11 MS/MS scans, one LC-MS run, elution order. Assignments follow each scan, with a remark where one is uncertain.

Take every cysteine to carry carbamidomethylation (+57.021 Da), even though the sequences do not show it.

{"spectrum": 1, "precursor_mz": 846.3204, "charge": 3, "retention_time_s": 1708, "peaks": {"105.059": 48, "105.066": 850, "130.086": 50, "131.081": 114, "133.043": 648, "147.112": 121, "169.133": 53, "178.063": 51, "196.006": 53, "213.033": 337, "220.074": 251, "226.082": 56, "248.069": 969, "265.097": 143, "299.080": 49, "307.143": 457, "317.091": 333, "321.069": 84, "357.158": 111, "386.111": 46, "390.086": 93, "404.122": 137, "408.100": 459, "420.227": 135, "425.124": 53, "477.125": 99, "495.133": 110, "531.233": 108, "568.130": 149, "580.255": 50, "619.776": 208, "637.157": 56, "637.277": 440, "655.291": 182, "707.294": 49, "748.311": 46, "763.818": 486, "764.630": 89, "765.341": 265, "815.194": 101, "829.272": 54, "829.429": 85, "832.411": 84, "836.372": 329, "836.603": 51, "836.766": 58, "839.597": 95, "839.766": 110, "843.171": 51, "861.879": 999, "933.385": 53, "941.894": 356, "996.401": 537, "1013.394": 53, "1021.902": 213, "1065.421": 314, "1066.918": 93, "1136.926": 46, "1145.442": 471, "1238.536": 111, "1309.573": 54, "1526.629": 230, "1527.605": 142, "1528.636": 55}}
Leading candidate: SCCSCCPVGCAKCAQGCVCKGA
Conf.: 90%
Chemical formula: C93H157N33O34S8; Backbone bonds with an ion: 8 of 21
Labelled peaks:
1238.54 y11
619.78 y11++
1309.57 y12
655.29 y12++
1526.63 y14
763.82 y14++
861.88 y16++
941.89 y17++
1021.90 y18++
1065.42 y19++
1145.44 y20++
248.07 b2
408.10 b3
495.13 b4
815.19 b6
933.39 y9-NH3
1013.39 y18-NH3++
1136.93 y20-NH3++
390.09 b3-H2O
477.13 b4-H2O
637.16 b5-H2O
220.07 a2
321.07 int(CC)
357.16 int(CPV)
568.13 int(CCSC)
133.04 Imm-C(cam)

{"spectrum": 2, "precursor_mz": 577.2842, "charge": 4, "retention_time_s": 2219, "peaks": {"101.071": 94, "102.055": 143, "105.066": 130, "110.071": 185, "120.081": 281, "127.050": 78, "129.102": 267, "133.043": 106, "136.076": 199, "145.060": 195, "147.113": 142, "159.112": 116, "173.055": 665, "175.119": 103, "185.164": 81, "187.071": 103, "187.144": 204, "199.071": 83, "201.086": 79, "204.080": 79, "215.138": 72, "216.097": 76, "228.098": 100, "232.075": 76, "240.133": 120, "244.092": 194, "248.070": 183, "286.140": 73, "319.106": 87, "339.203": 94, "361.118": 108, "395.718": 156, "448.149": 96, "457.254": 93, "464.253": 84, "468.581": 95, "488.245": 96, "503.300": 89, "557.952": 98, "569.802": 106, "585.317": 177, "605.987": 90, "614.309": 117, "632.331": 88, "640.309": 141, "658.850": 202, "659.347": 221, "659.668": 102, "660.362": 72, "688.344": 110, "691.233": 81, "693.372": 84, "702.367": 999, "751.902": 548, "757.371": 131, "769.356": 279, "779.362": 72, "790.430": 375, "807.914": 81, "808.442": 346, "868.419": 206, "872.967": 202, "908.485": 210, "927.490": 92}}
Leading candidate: DGASCAELVSFKHPHVAN[Deamidated]PRL
Conf.: 90%
Chemical formula: C100H156N30O31S; Backbone bonds with an ion: 11 of 20
Labelled peaks:
585.32 y10++
658.85 y11++
702.37 y12++
468.58 y12+++
751.90 y13++
808.44 y14++
872.97 y15++
908.49 y16++
605.99 y16+++
659.35 y17+++
688.34 y18+++
173.06 b2
244.09 b3
691.23 b7
868.42 b16++
790.43 y7-NH3
395.72 y7-NH3++
693.37 y12-H2O++
145.06 a2
216.10 a3
187.07 int(AN[Deamidated])
201.09 int(AE)
102.06 Imm-E
110.07 Imm-H
120.08 Imm-F
133.04 Imm-C(cam)

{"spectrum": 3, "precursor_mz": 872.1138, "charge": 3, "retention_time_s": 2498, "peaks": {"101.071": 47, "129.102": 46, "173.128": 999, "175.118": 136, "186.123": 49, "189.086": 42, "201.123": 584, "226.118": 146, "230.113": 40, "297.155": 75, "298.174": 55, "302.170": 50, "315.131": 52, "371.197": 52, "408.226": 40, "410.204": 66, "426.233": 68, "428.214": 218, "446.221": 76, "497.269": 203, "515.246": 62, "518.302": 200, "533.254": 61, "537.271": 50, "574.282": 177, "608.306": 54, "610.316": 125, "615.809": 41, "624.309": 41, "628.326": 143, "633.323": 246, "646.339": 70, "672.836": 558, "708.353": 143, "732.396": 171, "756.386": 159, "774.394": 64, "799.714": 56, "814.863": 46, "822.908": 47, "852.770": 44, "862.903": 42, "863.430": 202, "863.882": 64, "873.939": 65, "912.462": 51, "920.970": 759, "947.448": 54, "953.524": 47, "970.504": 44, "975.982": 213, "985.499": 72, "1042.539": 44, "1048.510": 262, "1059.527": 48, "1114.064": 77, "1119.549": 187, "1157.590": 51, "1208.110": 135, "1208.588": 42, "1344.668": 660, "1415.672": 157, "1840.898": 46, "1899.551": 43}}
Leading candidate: TVTSGSIQPVTQAPQ[Deamidated]AGQMVDTKRL
Conf.: 45%
Runners-up: TVTSGSIQPVTQAPQAGQ[Deamidated]MVDTKRL, 45%
The site of the modification is ambiguous.
Labelled peaks (first sequence):
624.31 y11++
1344.67 y12
672.84 y12++
708.35 y13++
822.91 y15++
920.97 y17++
201.12 b2
302.17 b3
446.22 b5
533.25 b6
646.34 b7
774.39 b8
970.50 b10
615.81 y11-NH3++
863.43 y16-H2O++
912.46 y17-NH3++
975.98 y18-H2O++
371.20 b4-H2O
428.21 b5-H2O
515.25 b6-H2O
628.33 b7-H2O
756.39 b8-H2O
173.13 a2
189.09 int(TS)
226.12 int(QP)
230.11 int(TQ)
297.16 int(QAP)
298.17 int(PVT)
426.23 int(SIQP)
497.27 int(PVTQA)
101.07 Imm-Q

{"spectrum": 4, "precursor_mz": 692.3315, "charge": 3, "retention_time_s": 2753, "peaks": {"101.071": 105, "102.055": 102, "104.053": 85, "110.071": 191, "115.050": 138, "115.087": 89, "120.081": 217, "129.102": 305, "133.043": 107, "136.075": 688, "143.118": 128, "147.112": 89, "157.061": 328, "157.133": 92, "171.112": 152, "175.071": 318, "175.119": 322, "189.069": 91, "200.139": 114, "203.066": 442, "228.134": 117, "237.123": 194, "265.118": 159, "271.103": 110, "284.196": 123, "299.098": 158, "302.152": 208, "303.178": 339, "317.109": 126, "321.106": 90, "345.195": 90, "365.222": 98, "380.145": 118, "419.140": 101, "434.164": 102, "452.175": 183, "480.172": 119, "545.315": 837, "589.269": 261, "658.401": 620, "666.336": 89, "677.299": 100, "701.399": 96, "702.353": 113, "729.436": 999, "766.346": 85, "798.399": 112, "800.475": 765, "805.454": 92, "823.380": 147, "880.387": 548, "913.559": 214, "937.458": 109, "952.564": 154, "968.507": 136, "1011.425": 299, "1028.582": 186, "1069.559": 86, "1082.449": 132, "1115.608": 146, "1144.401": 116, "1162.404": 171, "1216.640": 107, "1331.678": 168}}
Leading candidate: SDGGYTYDTSDLAAIKQ[Deamidated]RL
Conf.: 40%
Runners-up: SDGGYTYDTSDLAAIKQRL via the M+1 peak, 15%
The 1 Da shift has two readings: isotope or deamidation.
Labelled peaks (first sequence):
203.07 b2
317.11 b4
480.17 b5
1162.40 b11
299.10 b4-H2O
1144.40 b11-H2O
175.07 a2
452.18 a5
136.08 Imm-Y

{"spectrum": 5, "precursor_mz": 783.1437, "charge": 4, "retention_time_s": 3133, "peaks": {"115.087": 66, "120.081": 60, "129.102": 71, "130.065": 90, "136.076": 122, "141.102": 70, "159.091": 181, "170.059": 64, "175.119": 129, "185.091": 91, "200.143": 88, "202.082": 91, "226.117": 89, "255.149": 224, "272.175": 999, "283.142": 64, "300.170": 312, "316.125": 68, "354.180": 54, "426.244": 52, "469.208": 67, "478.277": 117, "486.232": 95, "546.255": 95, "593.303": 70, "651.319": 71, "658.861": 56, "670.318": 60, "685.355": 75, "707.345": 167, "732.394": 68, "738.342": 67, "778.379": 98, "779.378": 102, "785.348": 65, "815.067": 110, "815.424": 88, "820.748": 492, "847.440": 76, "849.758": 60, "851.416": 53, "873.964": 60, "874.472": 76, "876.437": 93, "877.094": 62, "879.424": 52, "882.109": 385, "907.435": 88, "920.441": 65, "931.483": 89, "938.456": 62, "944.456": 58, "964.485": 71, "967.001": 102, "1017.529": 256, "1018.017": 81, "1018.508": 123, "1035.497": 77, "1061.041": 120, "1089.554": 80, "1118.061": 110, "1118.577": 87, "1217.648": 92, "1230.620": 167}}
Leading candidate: WIADPSPQNSTADTSKVSLGLDEN[Deamidated]VSKRI
Conf.: 90%
Chemical formula: C134H217N37O49; Backbone bonds with an ion: 11 of 28
Labelled peaks:
873.96 y16++
931.48 y17++
967.00 y18++
1017.53 y19++
1061.04 y20++
1118.06 y21++
1230.62 y23++
820.75 y23+++
849.76 y24+++
882.11 y25+++
920.44 y26+++
300.17 b2
486.23 b4
670.32 b6
944.46 y8-NH3
272.18 a2
185.09 int(PS)
202.08 int(NS)
226.12 int(PQ)
159.09 Imm-W
874.47 y16++ iso1

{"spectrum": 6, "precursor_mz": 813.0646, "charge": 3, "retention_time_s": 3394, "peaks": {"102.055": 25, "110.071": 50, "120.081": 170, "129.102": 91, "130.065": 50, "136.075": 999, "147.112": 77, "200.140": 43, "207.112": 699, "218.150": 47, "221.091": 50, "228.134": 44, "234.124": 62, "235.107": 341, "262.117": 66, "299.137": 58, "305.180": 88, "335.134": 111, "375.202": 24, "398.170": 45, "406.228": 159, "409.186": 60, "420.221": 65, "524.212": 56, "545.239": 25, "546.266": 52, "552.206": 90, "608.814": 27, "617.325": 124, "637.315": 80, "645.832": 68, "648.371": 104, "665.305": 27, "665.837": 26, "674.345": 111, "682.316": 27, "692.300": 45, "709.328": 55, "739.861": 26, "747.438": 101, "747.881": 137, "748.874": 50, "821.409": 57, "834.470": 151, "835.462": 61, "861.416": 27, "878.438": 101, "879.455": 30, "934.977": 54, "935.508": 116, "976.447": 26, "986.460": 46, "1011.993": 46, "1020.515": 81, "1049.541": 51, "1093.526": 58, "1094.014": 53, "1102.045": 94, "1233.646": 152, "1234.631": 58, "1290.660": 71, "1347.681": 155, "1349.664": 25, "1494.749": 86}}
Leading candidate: AYYGNINFFGGPSN[Deamidated]TSVKTSAKL
Conf.: 90%
Chemical formula: C111H165N27O35; Backbone bonds with an ion: 9 of 22
Labelled peaks:
1233.65 y12
617.33 y12++
1290.66 y13
645.83 y13++
1347.68 y14
674.35 y14++
1494.75 y15
747.88 y15++
821.41 y16++
878.44 y17++
934.98 y18++
1020.52 y20++
1102.05 y21++
235.11 b2
398.17 b3
682.32 b6
608.81 y12-NH3++
665.84 y14-NH3++
1011.99 y20-NH3++
1093.53 y21-NH3++
552.21 b5-NH3
665.31 b6-NH3
207.11 a2
200.14 int(AK)
221.09 int(YG)
228.13 int(NI)
234.12 int(NF-CO)
262.12 int(NF)
335.13 int(YGN)
375.20 int(INF)
409.19 int(NFF)
120.08 Imm-F
136.08 Imm-Y

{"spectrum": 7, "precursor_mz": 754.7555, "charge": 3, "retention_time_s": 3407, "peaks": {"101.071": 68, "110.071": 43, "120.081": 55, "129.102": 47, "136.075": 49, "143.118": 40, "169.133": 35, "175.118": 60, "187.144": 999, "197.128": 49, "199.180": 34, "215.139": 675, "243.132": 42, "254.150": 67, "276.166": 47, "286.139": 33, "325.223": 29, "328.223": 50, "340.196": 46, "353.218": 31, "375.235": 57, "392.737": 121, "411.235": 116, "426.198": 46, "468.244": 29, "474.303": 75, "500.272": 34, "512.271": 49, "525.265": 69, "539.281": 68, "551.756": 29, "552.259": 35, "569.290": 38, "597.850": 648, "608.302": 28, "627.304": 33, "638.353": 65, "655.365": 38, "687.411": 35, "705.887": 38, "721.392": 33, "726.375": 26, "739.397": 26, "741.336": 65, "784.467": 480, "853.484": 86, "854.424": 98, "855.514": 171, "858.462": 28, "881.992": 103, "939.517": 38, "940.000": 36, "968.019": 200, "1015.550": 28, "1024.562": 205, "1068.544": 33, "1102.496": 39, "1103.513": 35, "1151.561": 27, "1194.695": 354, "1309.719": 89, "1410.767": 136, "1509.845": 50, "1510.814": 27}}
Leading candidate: TLLGDGPVVTDPKAPN[Deamidated]VVVTRL
Conf.: 90%
Chemical formula: C101H172N26O32; Backbone bonds with an ion: 9 of 21
Labelled peaks:
1194.70 y11
597.85 y11++
1309.72 y12
655.37 y12++
1410.77 y13
705.89 y13++
1509.85 y14
853.48 y16++
881.99 y17++
939.52 y18++
968.02 y19++
1024.56 y20++
215.14 b2
328.22 b3
500.27 b5
1068.54 b11
784.47 y7-NH3
392.74 y7-NH3++
1015.55 y20-H2O++
197.13 b2-H2O
539.28 b6-H2O
638.35 b13-H2O++
187.14 a2

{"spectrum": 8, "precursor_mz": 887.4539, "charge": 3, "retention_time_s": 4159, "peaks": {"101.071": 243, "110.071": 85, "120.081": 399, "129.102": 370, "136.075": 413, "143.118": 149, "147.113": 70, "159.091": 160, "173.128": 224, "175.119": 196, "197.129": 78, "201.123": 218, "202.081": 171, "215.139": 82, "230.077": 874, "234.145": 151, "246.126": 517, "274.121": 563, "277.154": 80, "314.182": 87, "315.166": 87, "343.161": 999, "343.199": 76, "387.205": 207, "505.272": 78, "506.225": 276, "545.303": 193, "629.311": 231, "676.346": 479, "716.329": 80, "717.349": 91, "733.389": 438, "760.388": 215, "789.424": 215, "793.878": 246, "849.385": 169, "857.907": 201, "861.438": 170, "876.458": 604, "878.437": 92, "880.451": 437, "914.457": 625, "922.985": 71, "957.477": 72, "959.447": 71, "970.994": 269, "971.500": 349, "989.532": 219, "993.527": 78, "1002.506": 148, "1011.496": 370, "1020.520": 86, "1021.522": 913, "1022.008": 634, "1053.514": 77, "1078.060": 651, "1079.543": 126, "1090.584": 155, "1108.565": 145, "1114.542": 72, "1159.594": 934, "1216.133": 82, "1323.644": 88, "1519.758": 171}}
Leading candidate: NDIYITLLQGDFDKYNKTTQRN
Conf.: 90%
Chemical formula: C117H182N32O39; Backbone bonds with an ion: 9 of 21
Labelled peaks:
793.88 y13++
857.91 y14++
914.46 y15++
970.99 y16++
1078.06 y18++
1159.59 y19++
1216.13 y20++
230.08 b2
343.16 b3
506.23 b4
957.48 b16++
1021.52 b17++
849.39 y14-NH3++
202.08 a2
315.17 a3
197.13 int(IT-H2O)
215.14 int(IT)
277.15 int(IY)
101.07 Imm-Q
120.08 Imm-F
136.08 Imm-Y
971.50 y16++ iso1

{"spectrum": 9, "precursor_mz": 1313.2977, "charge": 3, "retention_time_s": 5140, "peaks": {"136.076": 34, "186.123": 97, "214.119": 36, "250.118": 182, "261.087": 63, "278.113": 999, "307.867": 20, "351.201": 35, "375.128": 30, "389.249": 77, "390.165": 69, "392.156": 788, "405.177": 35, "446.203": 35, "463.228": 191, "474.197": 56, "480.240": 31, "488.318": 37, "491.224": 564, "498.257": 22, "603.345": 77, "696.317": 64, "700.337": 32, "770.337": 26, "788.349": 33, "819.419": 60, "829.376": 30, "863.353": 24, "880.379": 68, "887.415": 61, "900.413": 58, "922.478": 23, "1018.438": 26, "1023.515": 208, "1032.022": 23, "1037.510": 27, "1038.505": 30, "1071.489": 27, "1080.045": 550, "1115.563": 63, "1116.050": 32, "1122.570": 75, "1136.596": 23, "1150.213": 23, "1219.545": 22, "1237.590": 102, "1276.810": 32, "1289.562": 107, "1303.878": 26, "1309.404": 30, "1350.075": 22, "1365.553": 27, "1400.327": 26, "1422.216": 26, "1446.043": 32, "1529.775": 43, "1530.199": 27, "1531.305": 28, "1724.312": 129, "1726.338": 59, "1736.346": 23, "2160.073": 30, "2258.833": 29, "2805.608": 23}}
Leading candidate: NYNVPYEPDSVVMAEAPPGVETDLIDVGFTDDVKKGG
Conf.: 90%
Chemical formula: C174H265N41O61S; Backbone bonds with an ion: 12 of 36
Labelled peaks:
389.25 y4
488.32 y5
603.35 y6
819.42 y8
1023.52 y10
1122.57 y11
1080.05 y21++
1115.56 y22++
1724.31 y33++
278.11 b2
392.16 b3
491.22 b4
880.38 b7
261.09 b2-NH3
375.13 b3-NH3
474.20 b4-NH3
863.35 b7-NH3
250.12 a2
463.23 a4
186.12 int(KG)
214.12 int(NV)
351.20 int(PPGV)
390.17 int(PYE)
498.26 int(PDSVV)
136.08 Imm-Y

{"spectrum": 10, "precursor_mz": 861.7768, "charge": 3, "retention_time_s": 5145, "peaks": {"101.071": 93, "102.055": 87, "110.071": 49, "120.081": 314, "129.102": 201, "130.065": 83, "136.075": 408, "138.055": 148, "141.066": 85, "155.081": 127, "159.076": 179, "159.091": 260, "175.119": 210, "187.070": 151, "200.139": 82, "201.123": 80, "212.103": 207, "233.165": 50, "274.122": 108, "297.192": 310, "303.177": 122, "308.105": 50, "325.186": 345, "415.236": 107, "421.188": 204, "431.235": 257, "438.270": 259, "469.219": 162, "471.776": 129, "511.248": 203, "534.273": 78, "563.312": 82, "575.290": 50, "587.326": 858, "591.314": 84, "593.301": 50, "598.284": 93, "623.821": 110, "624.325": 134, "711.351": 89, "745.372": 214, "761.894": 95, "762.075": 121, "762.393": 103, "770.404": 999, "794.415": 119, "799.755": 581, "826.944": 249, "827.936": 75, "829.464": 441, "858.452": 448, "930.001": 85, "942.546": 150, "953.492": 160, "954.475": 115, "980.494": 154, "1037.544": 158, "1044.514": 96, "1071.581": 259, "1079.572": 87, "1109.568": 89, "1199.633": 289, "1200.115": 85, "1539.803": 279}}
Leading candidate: GEPGGILCFLPGWQEIKGVQQ[Deamidated]RL
Conf.: 30%
Runners-up: GEPGGILCFLPGWQEIKGVQ[Deamidated]QRL, 25%
The site of the modification is ambiguous.
Labelled peaks (first sequence):
829.46 y7
415.24 y7++
942.55 y8
471.78 y8++
1071.58 y9
1199.63 y10
1539.80 y13
770.40 y13++
826.94 y14++
980.49 y16++
799.76 y21+++
187.07 b2
511.25 b6
624.33 b7
1044.51 b10
761.89 y13-NH3++
159.08 a2
120.08 Imm-F
159.09 Imm-W
762.39 y13-NH3++ iso1

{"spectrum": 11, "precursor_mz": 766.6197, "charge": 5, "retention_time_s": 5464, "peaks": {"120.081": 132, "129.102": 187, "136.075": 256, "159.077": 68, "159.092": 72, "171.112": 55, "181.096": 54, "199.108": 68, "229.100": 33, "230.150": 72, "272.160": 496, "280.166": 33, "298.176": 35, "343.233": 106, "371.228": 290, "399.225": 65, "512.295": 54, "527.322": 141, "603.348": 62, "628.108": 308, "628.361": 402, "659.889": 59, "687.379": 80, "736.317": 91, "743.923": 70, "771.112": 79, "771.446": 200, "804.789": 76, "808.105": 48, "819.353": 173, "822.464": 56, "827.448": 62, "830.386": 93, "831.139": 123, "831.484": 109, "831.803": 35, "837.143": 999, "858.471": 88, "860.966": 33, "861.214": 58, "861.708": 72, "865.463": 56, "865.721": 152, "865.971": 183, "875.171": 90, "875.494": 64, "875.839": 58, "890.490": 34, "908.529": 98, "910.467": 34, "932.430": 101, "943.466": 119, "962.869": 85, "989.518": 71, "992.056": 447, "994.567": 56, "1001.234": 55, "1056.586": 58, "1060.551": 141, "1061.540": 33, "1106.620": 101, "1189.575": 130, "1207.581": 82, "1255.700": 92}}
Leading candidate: TGLVPMACLYTIPTVTKPSAQ[Deamidated]LLSLLAMSPEKRKL
Conf.: 90%
Chemical formula: C172H294N42O49S3; Backbone bonds with an ion: 12 of 34
Labelled peaks:
992.06 y18++
1106.62 y20++
771.11 y21+++
804.79 y22+++
837.14 y23+++
908.53 y25+++
962.87 y26+++
159.08 b2
272.16 b3
371.23 b4
830.39 b8
943.47 b9
1207.58 b11
1189.58 b11-H2O
343.23 a4
171.11 int(GL)
181.10 int(PT-H2O)
199.11 int(PT)
229.10 int(PM)
230.15 int(TK)
298.18 int(PTV)
136.08 Imm-Y
771.45 y21+++ iso1

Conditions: Taxonomy: Homo sapiens. Sample details: extract: K-GG peptide immunoprecipitation; dose: 15 mg protein input. Dissociation method: HCD.